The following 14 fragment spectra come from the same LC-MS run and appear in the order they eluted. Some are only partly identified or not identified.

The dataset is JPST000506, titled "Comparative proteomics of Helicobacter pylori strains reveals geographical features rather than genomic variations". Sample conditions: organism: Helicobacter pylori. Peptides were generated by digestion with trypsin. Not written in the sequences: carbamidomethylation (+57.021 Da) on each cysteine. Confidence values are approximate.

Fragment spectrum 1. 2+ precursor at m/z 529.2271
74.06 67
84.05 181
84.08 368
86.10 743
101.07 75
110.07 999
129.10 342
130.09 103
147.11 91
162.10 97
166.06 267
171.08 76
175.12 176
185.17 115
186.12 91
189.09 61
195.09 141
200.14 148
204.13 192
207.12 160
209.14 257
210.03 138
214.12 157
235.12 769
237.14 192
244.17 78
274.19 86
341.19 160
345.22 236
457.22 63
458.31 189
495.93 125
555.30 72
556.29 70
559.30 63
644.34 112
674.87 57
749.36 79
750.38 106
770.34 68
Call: SEESEYWK, probability 0.40 / other, probability 0.60
Interpreted peaks:
74.06 67 ?
84.05 181 imm E-H2O
84.08 368 imm K-NH3
86.10 743 ?
101.07 75 ?
110.07 999 ?
129.10 342 y1-H2O
130.09 103 y1-NH3
147.11 91 y1
162.10 97 ?
166.06 267 ?
171.08 76 ?
175.12 176 ?
185.17 115 ?
186.12 91 ?
189.09 61 a2
195.09 141 ?
200.14 148 ?
204.13 192 ?
207.12 160 ?
209.14 257 ?
210.03 138 ?
214.12 157 ?
235.12 769 ?
237.14 192 ?
244.17 78 ?
274.19 86 ?
341.19 160 ?
345.22 236 ?
457.22 63 ?
458.31 189 ?
495.93 125 ?
555.30 72 ?
556.29 70 ?
559.30 63 ?
644.34 112 ?
674.87 57 ?
749.36 79 ?
750.38 106 ?
770.34 68 ?

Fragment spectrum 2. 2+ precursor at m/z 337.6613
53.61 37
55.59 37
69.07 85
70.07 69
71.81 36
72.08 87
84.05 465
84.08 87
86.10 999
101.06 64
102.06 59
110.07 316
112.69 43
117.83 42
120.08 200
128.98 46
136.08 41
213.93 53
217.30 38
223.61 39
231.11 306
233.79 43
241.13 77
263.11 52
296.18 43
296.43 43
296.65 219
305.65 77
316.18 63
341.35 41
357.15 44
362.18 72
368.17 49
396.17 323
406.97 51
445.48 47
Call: unassigned

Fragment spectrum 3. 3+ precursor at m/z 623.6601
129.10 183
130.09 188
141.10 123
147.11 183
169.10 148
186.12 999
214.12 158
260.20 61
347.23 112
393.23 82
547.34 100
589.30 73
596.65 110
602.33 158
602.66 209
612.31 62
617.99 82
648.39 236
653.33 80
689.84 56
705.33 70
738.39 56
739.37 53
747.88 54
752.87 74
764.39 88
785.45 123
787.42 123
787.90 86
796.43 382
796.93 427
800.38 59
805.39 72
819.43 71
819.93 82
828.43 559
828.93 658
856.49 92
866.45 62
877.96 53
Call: MHAQSYLPKHESVTLK, probability 0.60 / other, probability 0.40
Interpreted peaks:
129.10 183 y1-H2O
130.09 188 y1-NH3
141.10 123 ?
147.11 183 y1
169.10 148 ?
186.12 999 ?
214.12 158 ?
260.20 61 y2
347.23 112 ?
393.23 82 ?
547.34 100 y5
589.30 73 ?
596.65 110 ?
602.33 158 ?
602.66 209 ?
612.31 62 ?
617.99 82 parent-NH3 3+
648.39 236 ?
653.33 80 ?
689.84 56 ?
705.33 70 b12 2+
738.39 56 ?
739.37 53 ?
747.88 54 ?
752.87 74 ?
764.39 88 ?
785.45 123 ?
787.42 123 ?
787.90 86 ?
796.43 382 y7-NH3
796.93 427 ?
800.38 59 ?
805.39 72 b14 2+
819.43 71 ?
819.93 82 ?
828.43 559 ?
828.93 658 ?
856.49 92 ?
866.45 62 ?
877.96 53 ?

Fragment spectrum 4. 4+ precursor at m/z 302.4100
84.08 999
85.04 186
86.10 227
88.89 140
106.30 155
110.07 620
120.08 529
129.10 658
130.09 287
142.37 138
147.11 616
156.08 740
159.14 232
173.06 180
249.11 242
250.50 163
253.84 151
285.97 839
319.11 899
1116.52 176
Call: no reliable match

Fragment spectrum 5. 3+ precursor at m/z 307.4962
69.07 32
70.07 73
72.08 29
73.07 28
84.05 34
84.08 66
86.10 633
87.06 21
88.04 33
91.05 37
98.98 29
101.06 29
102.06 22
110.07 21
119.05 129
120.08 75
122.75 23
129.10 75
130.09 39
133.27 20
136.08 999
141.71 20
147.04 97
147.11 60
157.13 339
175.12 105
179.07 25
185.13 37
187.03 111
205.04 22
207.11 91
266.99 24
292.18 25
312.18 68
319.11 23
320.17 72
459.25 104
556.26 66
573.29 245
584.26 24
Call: YAINFHR, probability 0.65 / other, probability 0.35
Interpreted peaks:
69.07 32 ?
70.07 73 ?
72.08 29 ?
73.07 28 ?
84.05 34 ?
84.08 66 ?
86.10 633 imm L/I
87.06 21 imm N
88.04 33 ?
91.05 37 ?
98.98 29 ?
101.06 29 ?
102.06 22 ?
110.07 21 imm H
119.05 129 ?
120.08 75 imm F
122.75 23 ?
129.10 75 ?
130.09 39 ?
133.27 20 ?
136.08 999 imm Y
141.71 20 ?
147.04 97 ?
147.11 60 ?
157.13 339 int. AI-CO
175.12 105 y1
179.07 25 ?
185.13 37 int. AI
187.03 111 ?
205.04 22 ?
207.11 91 a2
266.99 24 ?
292.18 25 ?
312.18 68 y2
319.11 23 ?
320.17 72 ?
459.25 104 y3
556.26 66 y4-NH3
573.29 245 y4
584.26 24 ?

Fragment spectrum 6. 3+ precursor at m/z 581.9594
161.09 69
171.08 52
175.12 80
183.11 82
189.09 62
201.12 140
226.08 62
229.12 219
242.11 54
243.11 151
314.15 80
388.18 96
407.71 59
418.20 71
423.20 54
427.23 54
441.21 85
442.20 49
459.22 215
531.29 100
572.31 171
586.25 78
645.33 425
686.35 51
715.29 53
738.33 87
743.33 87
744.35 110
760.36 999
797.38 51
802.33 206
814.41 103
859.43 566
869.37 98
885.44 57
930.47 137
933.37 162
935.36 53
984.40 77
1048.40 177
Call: EPNTLISTNENARER, probability 0.45 / other, probability 0.55
Interpreted peaks:
161.09 69 ?
171.08 52 ?
175.12 80 y1
183.11 82 ?
189.09 62 ?
201.12 140 ?
226.08 62 ?
229.12 219 ?
242.11 54 ?
243.11 151 ?
314.15 80 ?
388.18 96 ?
407.71 59 ?
418.20 71 ?
423.20 54 ?
427.23 54 ?
441.21 85 ?
442.20 49 b4
459.22 215 ?
531.29 100 y4
572.31 171 ?
586.25 78 ?
645.33 425 y5
686.35 51 ?
715.29 53 ?
738.33 87 ?
743.33 87 ?
744.35 110 ?
760.36 999 ?
797.38 51 ?
802.33 206 ?
814.41 103 ?
859.43 566 ?
869.37 98 ?
885.44 57 ?
930.47 137 ?
933.37 162 ?
935.36 53 ?
984.40 77 ?
1048.40 177 ?
Likely co-fragmented peptide: IDMSEYM[Oxidation]EK/2 at m/z 581.24, with b2 229.12, y4 586.25, y5 715.29, y6 802.33, y7 933.37, y8 1048.40

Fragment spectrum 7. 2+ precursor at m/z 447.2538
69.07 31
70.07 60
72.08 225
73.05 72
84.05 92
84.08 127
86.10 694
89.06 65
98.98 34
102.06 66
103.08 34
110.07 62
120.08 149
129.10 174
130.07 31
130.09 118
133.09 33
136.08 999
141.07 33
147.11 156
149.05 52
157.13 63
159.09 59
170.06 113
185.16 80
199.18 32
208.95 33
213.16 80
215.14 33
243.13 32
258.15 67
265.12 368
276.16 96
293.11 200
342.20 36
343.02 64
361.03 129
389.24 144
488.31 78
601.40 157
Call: YEIVLEK, probability 0.90
Formula: C42H68N8O13 | Calculated monoisotopic mass: 892.4906 Da | Error: +2.8 ppm | Residues the ladder does not order: Y1-E2
Interpreted peaks:
69.07 31 ?
70.07 60 ?
72.08 225 imm V
73.05 72 ?
84.05 92 imm E-H2O
84.08 127 imm K-NH3
86.10 694 imm L/I
89.06 65 ?
98.98 34 ?
102.06 66 imm E
103.08 34 ?
110.07 62 ?
120.08 149 ?
129.10 174 y1-H2O
130.07 31 ?
130.09 118 y1-NH3
133.09 33 ?
136.08 999 imm Y
141.07 33 ?
147.11 156 y1
149.05 52 ?
157.13 63 ?
159.09 59 ?
170.06 113 ?
185.16 80 int. IV-CO
199.18 32 ?
208.95 33 ?
213.16 80 int. IV
215.14 33 int. EI-CO
243.13 32 int. EI
258.15 67 y2-H2O
265.12 368 a2
276.16 96 y2
293.11 200 b2
342.20 36 int. EIV
343.02 64 ?
361.03 129 ?
389.24 144 y3
488.31 78 y4
601.40 157 y5

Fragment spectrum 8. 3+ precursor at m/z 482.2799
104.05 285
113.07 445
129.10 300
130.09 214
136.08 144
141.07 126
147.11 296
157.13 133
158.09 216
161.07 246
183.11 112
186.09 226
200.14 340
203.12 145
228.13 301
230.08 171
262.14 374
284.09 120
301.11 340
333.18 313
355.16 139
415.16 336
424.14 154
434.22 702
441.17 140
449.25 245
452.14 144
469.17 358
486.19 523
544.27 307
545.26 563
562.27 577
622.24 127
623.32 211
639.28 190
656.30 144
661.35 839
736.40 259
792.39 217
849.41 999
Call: unassigned
A peptide near this m/z would explain some peaks: NANDAIGMVQTADK/3 at m/z 483.23, with y1 147.11, b2 186.09, y2 262.14, y3 333.18, b4 415.16, y4 434.22, b5 486.19, b7 656.30, y6 661.35, y7 792.39, y8 849.41

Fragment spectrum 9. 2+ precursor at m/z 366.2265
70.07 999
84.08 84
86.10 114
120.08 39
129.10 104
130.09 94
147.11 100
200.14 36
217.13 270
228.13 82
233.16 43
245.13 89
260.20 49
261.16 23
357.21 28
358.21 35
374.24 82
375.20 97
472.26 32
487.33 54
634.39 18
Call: AVGFPLK, probability 0.55 / PVFAGIK, probability 0.05 / other, probability 0.40
More than one sequence is compatible with the scan.
Interpreted peaks for the first candidate:
70.07 999 imm P
84.08 84 imm K-NH3
86.10 114 imm L/I
120.08 39 imm F
129.10 104 y1-H2O
130.09 94 y1-NH3
147.11 100 y1
200.14 36 a3
217.13 270 int. FP-CO
228.13 82 b3
233.16 43 ?
245.13 89 int. FP
260.20 49 y2
261.16 23 ?
357.21 28 ?
358.21 35 int. FPL
374.24 82 ?
375.20 97 b4
472.26 32 b5
487.33 54 ?
634.39 18 ?

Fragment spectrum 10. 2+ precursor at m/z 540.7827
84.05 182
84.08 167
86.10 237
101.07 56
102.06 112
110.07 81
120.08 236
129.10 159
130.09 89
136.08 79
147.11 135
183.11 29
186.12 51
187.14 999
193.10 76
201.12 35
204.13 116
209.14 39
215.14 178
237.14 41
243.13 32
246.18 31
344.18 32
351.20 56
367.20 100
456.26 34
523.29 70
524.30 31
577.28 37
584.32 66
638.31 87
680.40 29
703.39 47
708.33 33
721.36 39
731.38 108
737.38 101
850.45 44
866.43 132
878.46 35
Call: TLYVNDIDK, probability 0.30 / other, probability 0.70
Interpreted peaks:
84.05 182 ?
84.08 167 imm K-NH3
86.10 237 imm L/I
101.07 56 ?
102.06 112 ?
110.07 81 ?
120.08 236 ?
129.10 159 y1-H2O
130.09 89 y1-NH3
136.08 79 imm Y
147.11 135 y1
183.11 29 ?
186.12 51 ?
187.14 999 a2
193.10 76 ?
201.12 35 ?
204.13 116 ?
209.14 39 ?
215.14 178 b2
237.14 41 ?
243.13 32 ?
246.18 31 ?
344.18 32 ?
351.20 56 ?
367.20 100 ?
456.26 34 ?
523.29 70 ?
524.30 31 ?
577.28 37 ?
584.32 66 ?
638.31 87 ?
680.40 29 ?
703.39 47 ?
708.33 33 ?
721.36 39 ?
731.38 108 ?
737.38 101 ?
850.45 44 ?
866.43 132 y7
878.46 35 ?
Likely co-fragmented peptide: RLGEQFFGK/2 at m/z 541.29, with y2 204.13, y3 351.20, b4 456.26, b5 584.32, b6 731.38, b7 878.46

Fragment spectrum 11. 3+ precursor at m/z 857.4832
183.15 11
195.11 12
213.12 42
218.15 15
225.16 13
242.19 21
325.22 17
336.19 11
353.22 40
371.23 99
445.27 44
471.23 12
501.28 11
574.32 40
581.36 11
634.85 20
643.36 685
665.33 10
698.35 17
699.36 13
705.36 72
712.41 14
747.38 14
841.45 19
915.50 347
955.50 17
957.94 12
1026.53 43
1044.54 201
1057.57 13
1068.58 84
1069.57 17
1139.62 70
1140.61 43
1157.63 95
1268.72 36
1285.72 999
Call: unassigned

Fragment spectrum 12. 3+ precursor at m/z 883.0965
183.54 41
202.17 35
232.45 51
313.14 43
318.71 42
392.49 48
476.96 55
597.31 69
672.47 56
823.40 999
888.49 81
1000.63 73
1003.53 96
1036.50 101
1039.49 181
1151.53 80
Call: IQTIRNNYYTASADNVPEGTTYR, probability 0.60 / other, probability 0.40
Interpreted peaks:
183.54 41 ?
202.17 35 ?
232.45 51 ?
313.14 43 ?
318.71 42 ?
392.49 48 ?
476.96 55 ?
597.31 69 y5
672.47 56 ?
823.40 999 y7
888.49 81 ?
1000.63 73 ?
1003.53 96 b8
1036.50 101 y9
1039.49 181 ?
1151.53 80 y10

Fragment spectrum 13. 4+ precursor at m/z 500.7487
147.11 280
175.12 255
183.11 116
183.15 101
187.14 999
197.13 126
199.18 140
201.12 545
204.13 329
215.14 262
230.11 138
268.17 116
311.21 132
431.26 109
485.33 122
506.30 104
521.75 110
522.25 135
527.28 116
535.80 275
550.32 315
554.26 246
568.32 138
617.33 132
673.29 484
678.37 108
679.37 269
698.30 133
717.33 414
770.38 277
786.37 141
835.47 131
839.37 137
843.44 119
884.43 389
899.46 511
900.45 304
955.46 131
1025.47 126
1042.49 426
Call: no peptide assigned
A peptide near this m/z would explain some peaks: KVGGKEEITQVATISANSDHNIGK/5 at m/z 500.07, with y1 147.11, y2 204.13, y4 431.26, y5 568.32, y7 770.38, y8 884.43, y9 955.46, y10 1042.49

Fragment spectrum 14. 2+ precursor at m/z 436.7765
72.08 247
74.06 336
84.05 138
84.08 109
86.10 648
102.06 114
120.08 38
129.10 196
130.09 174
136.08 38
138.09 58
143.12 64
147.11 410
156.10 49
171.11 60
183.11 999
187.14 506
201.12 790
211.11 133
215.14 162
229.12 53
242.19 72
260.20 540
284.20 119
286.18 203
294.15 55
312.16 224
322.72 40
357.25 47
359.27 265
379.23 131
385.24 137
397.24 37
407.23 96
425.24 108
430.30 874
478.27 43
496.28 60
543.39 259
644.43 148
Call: LDTLVALK, probability 0.80 / other, probability 0.20
Interpreted peaks:
72.08 247 imm V
74.06 336 imm T
84.05 138 ?
84.08 109 imm K-NH3
86.10 648 imm L/I
102.06 114 ?
120.08 38 ?
129.10 196 y1-H2O
130.09 174 y1-NH3
136.08 38 ?
138.09 58 ?
143.12 64 int. VA-CO
147.11 410 y1
156.10 49 ?
171.11 60 int. VA
183.11 999 ?
187.14 506 int. TL-CO
201.12 790 a2
211.11 133 b2-H2O
215.14 162 int. TL
229.12 53 b2
242.19 72 y2-H2O
260.20 540 y2
284.20 119 int. LVA
286.18 203 ?
294.15 55 ?
312.16 224 b3-H2O
322.72 40 y6 2+
357.25 47 ?
359.27 265 ?
379.23 131 ?
385.24 137 int. TLVA
397.24 37 ?
407.23 96 ?
425.24 108 b4-H2O
430.30 874 y4
478.27 43 ?
496.28 60 ?
543.39 259 y5
644.43 148 y6